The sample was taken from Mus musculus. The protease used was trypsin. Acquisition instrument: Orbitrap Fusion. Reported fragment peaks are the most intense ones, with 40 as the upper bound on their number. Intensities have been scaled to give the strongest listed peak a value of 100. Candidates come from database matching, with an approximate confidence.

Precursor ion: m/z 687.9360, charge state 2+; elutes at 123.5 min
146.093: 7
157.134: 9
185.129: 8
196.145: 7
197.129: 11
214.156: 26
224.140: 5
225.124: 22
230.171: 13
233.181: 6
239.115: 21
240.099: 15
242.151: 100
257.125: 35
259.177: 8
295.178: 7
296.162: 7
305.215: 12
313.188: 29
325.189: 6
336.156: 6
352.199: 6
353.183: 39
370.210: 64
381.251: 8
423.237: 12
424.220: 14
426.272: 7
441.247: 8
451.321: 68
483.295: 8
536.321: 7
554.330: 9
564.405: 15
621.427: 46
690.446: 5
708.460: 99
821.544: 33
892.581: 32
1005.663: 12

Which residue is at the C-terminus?
Lysine (K).

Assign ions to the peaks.
451.321 -> y1+ +K[+304.2071], 564.405 -> y2+ +L, 621.427 -> y3+ +G, 708.460 -> y4+ +S, 821.544 -> y5+ +I, 892.581 -> y6+ +A, 1005.663 -> y7+ +L, 242.151 -> b2+ +IQ, 370.210 -> b3+ +Q, 483.295 -> b4+ +L, 554.330 -> b5+ +A, 690.446 -> y4-H2O+, 224.140 -> b2-H2O+, 225.124 -> b2-NH3+, 352.199 -> b3-H2O+, 353.183 -> b3-NH3+, 536.321 -> b5-H2O+, 214.156 -> a2+, 157.134 -> internal LA-CO, 185.129 -> internal LA, 257.125 -> internal QQ, 313.188 -> internal QLA, 426.272 -> internal QLAI, 441.247 -> internal QQLA, 305.215 -> tag ion

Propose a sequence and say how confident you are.
IQQLAISGLK[+304.2071]
Conf.: very strong
Other candidates: nothing close

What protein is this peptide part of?
AP-3 complex subunit mu-1 (Ap3m1, Q9JKC8), residues 379 to 388; the same sequence is also encoded elsewhere (other genes: 1).